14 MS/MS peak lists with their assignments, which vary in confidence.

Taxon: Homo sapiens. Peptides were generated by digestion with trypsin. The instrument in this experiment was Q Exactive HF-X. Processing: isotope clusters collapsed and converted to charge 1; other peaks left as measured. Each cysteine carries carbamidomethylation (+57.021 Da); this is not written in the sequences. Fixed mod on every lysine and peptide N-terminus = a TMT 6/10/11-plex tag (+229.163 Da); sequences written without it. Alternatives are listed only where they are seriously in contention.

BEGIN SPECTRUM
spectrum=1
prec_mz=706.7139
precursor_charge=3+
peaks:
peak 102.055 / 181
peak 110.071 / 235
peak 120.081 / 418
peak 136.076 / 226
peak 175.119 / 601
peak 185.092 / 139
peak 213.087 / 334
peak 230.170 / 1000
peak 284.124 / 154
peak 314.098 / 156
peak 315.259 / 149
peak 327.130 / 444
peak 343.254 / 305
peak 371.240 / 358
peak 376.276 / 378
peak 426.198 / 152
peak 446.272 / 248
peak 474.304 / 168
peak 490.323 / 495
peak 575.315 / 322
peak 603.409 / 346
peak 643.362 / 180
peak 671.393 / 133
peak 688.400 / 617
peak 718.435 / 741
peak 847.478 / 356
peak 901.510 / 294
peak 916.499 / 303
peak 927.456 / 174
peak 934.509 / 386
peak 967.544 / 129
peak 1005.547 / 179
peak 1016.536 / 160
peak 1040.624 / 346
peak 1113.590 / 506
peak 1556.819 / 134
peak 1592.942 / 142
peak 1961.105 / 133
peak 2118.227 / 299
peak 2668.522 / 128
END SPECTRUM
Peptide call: IFLDESAPDNVLEVTAR
Confidence: confident, 99%
Matched intensity: 73%
Protein: E3 ubiquitin-protein ligase HECTD1 (HECTD1, Q9ULT8)
Peak identities: immonium E = 102.06, immonium F = 120.08, y1 = 175.12, int(PD-CO) = 185.09, int(PD) = 213.09, intact tag = 230.17, int(APD) = 284.12, a1 = 315.26, int(PDN) = 327.13, b1 = 343.25, int(PDNV) = 426.20, y4 = 446.27, b2 = 490.32, y5 = 575.32, b3 = 603.41, y6 = 688.40, b4 = 718.44, b5 = 847.48, y8 = 901.51, b6-H2O = 916.50, b6 = 934.51, b7 = 1005.55, y9 = 1016.54, y10 = 1113.59

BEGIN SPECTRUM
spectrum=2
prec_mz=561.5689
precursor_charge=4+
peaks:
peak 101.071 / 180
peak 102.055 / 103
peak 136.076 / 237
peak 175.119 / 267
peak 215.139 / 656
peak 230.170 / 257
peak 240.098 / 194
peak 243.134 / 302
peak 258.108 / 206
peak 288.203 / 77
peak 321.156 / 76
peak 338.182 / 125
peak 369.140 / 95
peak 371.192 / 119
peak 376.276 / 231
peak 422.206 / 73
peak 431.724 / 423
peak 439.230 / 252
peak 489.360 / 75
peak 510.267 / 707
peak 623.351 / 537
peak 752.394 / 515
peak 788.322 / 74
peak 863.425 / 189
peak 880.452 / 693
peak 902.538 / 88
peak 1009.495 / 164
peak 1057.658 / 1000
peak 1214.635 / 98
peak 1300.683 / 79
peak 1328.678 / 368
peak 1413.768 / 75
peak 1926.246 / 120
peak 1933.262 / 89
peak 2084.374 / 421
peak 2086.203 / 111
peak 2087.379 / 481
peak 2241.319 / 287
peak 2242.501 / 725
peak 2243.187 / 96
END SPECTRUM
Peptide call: CNSHKENIQGQLK
Confidence: fairly confident, 90%
Matched intensity: 13%
Protein: FYVE and coiled-coil domain-containing protein 1 (FYCO1, Q9BQS8)
Peak identities: immonium Q = 101.07, immonium E = 102.06, intact tag = 230.17, y1 = 376.28, y2 = 489.36, b6 = 1214.64, a7 = 1300.68, b7 = 1328.68

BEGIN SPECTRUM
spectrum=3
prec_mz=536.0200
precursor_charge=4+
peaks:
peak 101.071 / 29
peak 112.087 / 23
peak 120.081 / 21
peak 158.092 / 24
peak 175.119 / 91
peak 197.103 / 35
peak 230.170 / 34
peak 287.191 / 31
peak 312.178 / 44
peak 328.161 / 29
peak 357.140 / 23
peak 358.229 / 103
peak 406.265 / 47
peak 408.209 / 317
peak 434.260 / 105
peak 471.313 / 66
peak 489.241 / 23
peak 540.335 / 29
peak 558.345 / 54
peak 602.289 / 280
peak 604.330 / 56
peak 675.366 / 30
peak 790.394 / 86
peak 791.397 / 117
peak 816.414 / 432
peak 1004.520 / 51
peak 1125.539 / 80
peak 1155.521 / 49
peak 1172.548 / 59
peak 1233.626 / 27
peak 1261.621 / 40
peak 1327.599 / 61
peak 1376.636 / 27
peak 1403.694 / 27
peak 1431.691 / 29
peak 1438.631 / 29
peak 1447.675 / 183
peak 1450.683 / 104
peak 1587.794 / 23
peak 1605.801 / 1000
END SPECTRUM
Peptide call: QLSQQSDGDRDLQEHR
Confidence: fairly confident, 90%
Matched intensity: 17%
Protein: Exocyst complex component 8 (EXOC8, Q8IYI6)
Peak identities: immonium Q = 101.07, immonium R-NH3 = 112.09, y1-NH3 = 158.09, y1 = 175.12, intact tag = 230.17, y2 = 312.18, b1 = 358.23, b2 = 471.31, b3-H2O = 540.34, b3 = 558.35, y9 = 1125.54, y11 = 1327.60, y12-NH3 = 1438.63

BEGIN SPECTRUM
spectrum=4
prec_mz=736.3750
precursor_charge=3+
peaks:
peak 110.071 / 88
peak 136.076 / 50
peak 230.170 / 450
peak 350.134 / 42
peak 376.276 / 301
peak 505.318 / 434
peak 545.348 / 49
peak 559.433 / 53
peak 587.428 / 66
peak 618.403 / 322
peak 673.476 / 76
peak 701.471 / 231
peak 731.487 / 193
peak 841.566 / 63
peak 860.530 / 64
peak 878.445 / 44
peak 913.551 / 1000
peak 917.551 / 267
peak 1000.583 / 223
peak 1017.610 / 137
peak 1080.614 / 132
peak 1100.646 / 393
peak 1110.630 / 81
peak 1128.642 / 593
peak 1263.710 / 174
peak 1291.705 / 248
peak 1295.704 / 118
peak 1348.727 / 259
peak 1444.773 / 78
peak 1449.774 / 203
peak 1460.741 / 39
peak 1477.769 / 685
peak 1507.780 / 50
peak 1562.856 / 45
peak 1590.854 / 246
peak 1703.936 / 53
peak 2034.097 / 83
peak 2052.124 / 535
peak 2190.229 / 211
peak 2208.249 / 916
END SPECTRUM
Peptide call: YVEEQPGHLQM(+15.99)GFASIR
Confidence: tentative, 60%
Alternatives: RTM(+15.99)SSSDRAMMNAFK - doubtful, 15%; anything else - doubtful, 25%
Peak identities, assuming the first: immonium H = 110.07, immonium Y = 136.08, intact tag = 230.17, b5 = 878.45

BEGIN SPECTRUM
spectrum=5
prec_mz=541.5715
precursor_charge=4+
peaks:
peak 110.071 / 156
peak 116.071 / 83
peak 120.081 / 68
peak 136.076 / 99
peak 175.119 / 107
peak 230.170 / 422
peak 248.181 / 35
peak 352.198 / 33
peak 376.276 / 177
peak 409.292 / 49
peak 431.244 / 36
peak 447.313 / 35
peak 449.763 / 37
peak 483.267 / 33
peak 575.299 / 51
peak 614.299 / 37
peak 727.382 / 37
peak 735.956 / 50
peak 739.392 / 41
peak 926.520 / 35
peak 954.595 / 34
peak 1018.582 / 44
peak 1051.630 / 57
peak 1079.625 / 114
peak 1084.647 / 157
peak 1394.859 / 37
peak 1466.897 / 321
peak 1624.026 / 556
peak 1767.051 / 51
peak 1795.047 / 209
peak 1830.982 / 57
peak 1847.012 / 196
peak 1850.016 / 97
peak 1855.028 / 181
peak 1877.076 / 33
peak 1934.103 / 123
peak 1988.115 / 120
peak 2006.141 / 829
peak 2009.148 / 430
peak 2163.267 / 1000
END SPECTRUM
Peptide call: GSGSGFKPFKGGPPR
Confidence: fairly confident, 90%
Matched intensity: 38%
Protein: SAFB-like transcription modulator (SLTM, Q9NWH9)
Peak identities: immonium F = 120.08, y1 = 175.12, intact tag = 230.17, y3-NH3 = 352.20, b3 = 431.24, y5 = 483.27, b5 = 575.30, a7 = 1051.63, b7 = 1079.63, y8 = 1084.65, a12 = 1767.05, b12 = 1795.05, y14 = 1877.08, prec = 2163.27

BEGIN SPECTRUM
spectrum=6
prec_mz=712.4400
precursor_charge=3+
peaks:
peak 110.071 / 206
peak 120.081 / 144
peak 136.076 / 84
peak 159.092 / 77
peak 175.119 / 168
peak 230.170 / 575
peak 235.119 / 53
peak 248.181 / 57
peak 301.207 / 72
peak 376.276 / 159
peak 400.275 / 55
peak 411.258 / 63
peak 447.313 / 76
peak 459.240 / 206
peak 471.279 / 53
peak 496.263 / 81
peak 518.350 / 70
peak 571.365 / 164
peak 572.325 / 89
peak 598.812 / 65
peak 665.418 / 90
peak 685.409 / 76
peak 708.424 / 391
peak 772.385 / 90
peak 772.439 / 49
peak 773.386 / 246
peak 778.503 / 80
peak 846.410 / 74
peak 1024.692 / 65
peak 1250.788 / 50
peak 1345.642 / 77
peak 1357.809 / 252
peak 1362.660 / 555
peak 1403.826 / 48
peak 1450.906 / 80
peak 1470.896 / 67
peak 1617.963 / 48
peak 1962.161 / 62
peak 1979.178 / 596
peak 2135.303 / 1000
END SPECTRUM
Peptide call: NDLISIKDIFAAK
Confidence: confident, 99%
Matched intensity: 48%
Protein: Protein NOXP20 (FAM114A1, Q8IWE2)
Peak identities: immonium F = 120.08, intact tag = 230.17, y1 = 376.28, y2 = 447.31, b2 = 459.24, y3 = 518.35, b3 = 572.33, y4 = 665.42, b4 = 685.41, b5 = 772.44, y5 = 778.50, y7 = 1250.79, b8 = 1357.81, y9 = 1450.91, b9 = 1470.90, b10 = 1617.96, prec = 2135.30

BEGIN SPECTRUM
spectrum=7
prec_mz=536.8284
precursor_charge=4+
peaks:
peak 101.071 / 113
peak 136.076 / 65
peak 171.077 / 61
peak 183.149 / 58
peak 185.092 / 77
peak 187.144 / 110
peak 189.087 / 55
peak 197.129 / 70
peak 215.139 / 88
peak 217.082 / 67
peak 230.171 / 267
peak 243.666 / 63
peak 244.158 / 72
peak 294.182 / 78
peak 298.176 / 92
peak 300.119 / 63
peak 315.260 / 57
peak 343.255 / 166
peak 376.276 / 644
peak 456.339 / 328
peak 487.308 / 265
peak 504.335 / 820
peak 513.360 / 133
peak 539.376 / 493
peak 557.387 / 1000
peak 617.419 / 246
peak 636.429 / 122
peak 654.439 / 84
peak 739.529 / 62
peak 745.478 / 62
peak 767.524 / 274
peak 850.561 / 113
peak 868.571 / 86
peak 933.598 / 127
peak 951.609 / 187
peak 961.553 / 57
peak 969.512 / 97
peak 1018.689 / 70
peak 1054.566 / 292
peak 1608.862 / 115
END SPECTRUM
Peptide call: LLTPITTLTSEQIQK
Confidence: confident, 99%
Matched intensity: 82%
Protein: Collagen alpha-3(VI) chain (COL6A3, P12111)
Peak identities: immonium Q = 101.07, int(TS-H2O) = 171.08, int(LT-CO) = 187.14, int(TS) = 189.09, int(LT-H2O) = 197.13, int(LT) = 215.14, int(SE) = 217.08, intact tag = 230.17, y2-NH3++ = 244.16, a1 = 315.26, b1 = 343.26, y1 = 376.28, b2 = 456.34, y2-NH3 = 487.31, y2 = 504.34, b3-H2O = 539.38, b3 = 557.39, y3 = 617.42, b4-H2O = 636.43, b4 = 654.44, a5 = 739.53, y4 = 745.48, b5 = 767.52, b6-H2O = 850.56, b6 = 868.57, b7-H2O = 951.61, y6 = 961.55

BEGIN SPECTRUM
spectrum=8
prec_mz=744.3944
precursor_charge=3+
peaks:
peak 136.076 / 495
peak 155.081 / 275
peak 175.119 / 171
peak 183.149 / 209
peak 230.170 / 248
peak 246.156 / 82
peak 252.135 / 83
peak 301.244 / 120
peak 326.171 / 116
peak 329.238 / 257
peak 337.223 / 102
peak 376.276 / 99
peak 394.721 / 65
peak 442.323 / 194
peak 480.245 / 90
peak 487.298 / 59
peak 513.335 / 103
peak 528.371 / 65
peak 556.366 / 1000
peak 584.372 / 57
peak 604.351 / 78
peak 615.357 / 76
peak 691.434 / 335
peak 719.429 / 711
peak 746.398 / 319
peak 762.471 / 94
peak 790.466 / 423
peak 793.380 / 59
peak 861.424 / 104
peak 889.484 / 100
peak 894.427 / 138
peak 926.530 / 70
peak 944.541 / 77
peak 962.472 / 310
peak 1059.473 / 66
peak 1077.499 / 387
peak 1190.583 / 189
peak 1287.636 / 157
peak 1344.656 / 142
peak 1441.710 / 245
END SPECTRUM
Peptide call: VLNYAPGPLDTDMQQLAR
Confidence: confident, 99%
Matched intensity: 86%
Protein: Sepiapterin reductase (SPR, P35270)
Peak identities: immonium Y = 136.08, int(PG) = 155.08, y1 = 175.12, intact tag = 230.17, y2 = 246.16, int(PGP) = 252.14, a1 = 301.24, int(PLD) = 326.17, b1 = 329.24, b2 = 442.32, int(PGPLD) = 480.25, y4 = 487.30, a3 = 528.37, b3 = 556.37, y5 = 615.36, a4 = 691.43, b4 = 719.43, y6 = 746.40, a5 = 762.47, b5 = 790.47, y7 = 861.42, b7-H2O = 926.53, b7 = 944.54, y8 = 962.47, y9 = 1077.50, y10 = 1190.58, y11 = 1287.64, y12 = 1344.66, y13 = 1441.71

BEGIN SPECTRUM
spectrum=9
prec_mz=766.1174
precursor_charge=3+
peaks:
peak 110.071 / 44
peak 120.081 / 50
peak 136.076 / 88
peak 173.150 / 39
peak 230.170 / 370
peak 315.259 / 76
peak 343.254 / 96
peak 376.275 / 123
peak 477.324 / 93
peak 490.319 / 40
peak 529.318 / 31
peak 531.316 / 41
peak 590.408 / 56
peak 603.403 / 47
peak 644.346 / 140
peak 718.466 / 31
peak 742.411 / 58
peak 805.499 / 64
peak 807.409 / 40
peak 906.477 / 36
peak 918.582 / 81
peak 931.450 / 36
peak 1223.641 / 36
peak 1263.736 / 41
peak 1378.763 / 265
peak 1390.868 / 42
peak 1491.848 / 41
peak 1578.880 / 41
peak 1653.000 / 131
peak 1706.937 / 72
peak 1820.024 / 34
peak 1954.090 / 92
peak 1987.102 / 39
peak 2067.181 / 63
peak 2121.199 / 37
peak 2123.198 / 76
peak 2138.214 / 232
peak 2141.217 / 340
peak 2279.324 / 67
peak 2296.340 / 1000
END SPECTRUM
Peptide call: IGEDYVKDLSQLTK
Confidence: confident, 99%
Matched intensity: 71%
Protein: Glycogen phosphorylase, liver form (PYGL, P06737)
Peak identities: immonium Y = 136.08, intact tag = 230.17, a1 = 315.26, b1 = 343.25, y1 = 376.28, y2 = 477.32, b3 = 529.32, y3 = 590.41, b4 = 644.35, y4 = 718.47, y5 = 805.50, b5 = 807.41, b6 = 906.48, y6 = 918.58, b7 = 1263.74, b8 = 1378.76, y8 = 1390.87, b9 = 1491.85, b10 = 1578.88, y10 = 1653.00, b11 = 1706.94, b12 = 1820.02, y13 = 1954.09, prec = 2296.34

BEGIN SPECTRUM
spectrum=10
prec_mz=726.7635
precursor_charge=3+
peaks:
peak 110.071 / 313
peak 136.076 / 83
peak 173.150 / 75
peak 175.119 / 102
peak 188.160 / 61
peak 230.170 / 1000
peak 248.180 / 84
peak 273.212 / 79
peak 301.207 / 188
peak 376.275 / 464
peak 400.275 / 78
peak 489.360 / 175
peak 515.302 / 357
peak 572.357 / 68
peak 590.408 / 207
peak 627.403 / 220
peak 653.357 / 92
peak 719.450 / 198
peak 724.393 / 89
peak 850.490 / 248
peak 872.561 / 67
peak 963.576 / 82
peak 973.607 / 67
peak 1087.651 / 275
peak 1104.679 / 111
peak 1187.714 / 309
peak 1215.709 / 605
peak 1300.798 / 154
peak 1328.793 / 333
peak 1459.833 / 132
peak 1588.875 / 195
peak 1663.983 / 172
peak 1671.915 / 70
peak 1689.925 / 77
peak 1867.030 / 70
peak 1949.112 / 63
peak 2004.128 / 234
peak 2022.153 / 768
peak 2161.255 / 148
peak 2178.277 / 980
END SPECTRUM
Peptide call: AVDKTNQLMETLK
Confidence: confident, 99%
Matched intensity: 72%
Protein: Golgin subfamily B member 1 (GOLGB1, Q14789)
Peak identities: intact tag = 230.17, a1 = 273.21, b1 = 301.21, y1 = 376.28, b2 = 400.28, y2 = 489.36, b3 = 515.30, int(VDK) = 572.36, y3 = 590.41, y4 = 719.45, y5 = 850.49, b4 = 872.56, y6 = 963.58, b5 = 973.61, b6 = 1087.65, a7 = 1187.71, b7 = 1215.71, a8 = 1300.80, b8 = 1328.79, b9 = 1459.83, b10 = 1588.88, y10 = 1663.98, b11-H2O = 1671.92, b11 = 1689.93, prec = 2178.28

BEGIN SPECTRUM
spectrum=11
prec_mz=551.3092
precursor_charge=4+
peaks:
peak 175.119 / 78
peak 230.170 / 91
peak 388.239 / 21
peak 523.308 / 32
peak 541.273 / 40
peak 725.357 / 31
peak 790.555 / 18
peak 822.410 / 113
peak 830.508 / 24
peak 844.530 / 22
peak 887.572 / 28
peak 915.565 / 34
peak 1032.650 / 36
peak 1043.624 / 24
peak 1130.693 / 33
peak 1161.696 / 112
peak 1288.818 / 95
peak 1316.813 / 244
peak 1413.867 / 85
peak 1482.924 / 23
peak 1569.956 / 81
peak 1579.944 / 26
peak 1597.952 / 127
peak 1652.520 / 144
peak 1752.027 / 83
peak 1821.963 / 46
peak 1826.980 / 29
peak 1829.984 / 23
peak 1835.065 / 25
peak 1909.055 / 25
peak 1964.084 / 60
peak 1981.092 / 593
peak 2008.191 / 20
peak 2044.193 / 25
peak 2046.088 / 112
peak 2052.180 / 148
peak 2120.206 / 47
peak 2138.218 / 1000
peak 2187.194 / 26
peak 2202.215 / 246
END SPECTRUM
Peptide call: GKGEKEPPSPGM(+15.99)ER
Confidence: fairly confident, 90%
Matched intensity: 34%
Protein: Ribosomal RNA processing protein 1 homolog A (RRP1, P56182)
Peak identities: y1 = 175.12, intact tag = 230.17, y5-CH4SO = 541.27, y7-CH4SO = 725.36, y8-CH4SO = 822.41, b4 = 830.51, a6 = 1288.82, b6 = 1316.81, b7 = 1413.87, a9 = 1569.96, b9-H2O = 1579.94, b9 = 1597.95, b11 = 1752.03, b12-CH4SO = 1835.07, prec = 2202.22

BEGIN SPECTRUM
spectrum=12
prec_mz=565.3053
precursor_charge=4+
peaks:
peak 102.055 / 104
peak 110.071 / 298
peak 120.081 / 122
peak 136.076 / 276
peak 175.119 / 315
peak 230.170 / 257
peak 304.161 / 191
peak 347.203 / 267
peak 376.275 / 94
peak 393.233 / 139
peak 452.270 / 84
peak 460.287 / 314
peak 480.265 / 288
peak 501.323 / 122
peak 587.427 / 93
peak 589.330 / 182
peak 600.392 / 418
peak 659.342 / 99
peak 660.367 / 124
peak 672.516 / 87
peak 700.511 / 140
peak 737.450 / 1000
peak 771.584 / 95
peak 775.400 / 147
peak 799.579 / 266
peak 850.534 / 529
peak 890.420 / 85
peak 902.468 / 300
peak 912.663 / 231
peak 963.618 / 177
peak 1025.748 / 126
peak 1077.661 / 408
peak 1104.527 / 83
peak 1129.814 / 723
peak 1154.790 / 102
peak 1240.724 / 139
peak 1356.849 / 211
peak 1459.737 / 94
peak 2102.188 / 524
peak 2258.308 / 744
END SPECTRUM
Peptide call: SAIVHLINYQDDAELATR
Confidence: confident, 99%
Matched intensity: 52%
Protein: Junction plakoglobin (JUP, P14923)
Peak identities: immonium E = 102.06, immonium H = 110.07, immonium Y = 136.08, y1 = 175.12, intact tag = 230.17, y3 = 347.20, y4 = 460.29, b3 = 501.32, y5 = 589.33, b4 = 600.39, y6 = 660.37, b5 = 737.45, y7 = 775.40, b6 = 850.53, y8 = 890.42, b7 = 963.62, b8 = 1077.66, b9 = 1240.72

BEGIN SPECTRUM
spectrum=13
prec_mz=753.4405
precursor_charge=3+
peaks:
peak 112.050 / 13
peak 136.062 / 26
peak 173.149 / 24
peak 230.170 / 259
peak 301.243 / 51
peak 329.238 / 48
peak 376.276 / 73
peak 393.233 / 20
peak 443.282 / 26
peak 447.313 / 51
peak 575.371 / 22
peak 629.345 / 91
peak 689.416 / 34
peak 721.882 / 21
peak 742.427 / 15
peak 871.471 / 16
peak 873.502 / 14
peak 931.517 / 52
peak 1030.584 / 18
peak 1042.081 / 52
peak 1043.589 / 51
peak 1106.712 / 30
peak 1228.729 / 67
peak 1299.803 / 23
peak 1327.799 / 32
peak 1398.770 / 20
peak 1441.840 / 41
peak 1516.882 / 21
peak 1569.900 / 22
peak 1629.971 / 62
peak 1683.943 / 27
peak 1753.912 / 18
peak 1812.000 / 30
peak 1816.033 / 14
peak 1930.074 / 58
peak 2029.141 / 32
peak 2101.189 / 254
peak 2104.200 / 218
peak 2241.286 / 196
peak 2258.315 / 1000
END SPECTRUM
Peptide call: VNADIEKVNQNQAK
Confidence: confident, 99%
Matched intensity: 68%
Protein: Sterol-4-alpha-carboxylate 3-dehydrogenase, decarboxylating (NSDHL, Q15738)
Peak identities: intact tag = 230.17, a1 = 301.24, b1 = 329.24, y1 = 376.28, b2 = 443.28, y2 = 447.31, y3 = 575.37, b4 = 629.35, y4 = 689.42, b5 = 742.43, b6 = 871.47, y6 = 931.52, y7 = 1030.58, b7 = 1228.73, a8 = 1299.80, b8 = 1327.80, b9 = 1441.84, y9 = 1516.88, b10 = 1569.90, y10 = 1629.97, b11 = 1683.94, b12 = 1812.00, y12 = 1816.03, y13 = 1930.07, prec = 2258.32

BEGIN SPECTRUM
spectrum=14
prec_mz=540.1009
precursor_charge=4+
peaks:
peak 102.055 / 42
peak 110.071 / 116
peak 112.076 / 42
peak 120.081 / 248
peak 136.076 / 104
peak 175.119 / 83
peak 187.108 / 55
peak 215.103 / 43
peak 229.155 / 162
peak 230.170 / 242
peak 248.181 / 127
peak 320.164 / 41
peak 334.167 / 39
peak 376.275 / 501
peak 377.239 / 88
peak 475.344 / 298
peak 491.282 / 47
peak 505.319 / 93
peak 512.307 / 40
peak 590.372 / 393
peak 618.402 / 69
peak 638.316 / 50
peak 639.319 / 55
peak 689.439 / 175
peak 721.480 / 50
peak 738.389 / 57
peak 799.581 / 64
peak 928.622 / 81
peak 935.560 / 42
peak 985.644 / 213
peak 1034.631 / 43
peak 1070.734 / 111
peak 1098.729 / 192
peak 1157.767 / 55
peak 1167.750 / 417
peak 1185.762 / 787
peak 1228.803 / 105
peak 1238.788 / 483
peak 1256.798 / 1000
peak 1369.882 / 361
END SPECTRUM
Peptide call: KLVEGLSALVVDVK
Confidence: confident, 99%
Matched intensity: 78%
Protein: Thymidine phosphorylase (TYMP, P19971)
Peak identities: immonium E = 102.06, int(VD-CO) = 187.11, int(VD) = 215.10, intact tag = 230.17, y1 = 376.28, y2 = 475.34, y3 = 590.37, y4 = 689.44, b3 = 799.58, b4 = 928.62, b5 = 985.64, a6 = 1070.73, b6 = 1098.73, a7 = 1157.77, b7-H2O = 1167.75, b7 = 1185.76, a8 = 1228.80, b8-H2O = 1238.79, b8 = 1256.80, b9 = 1369.88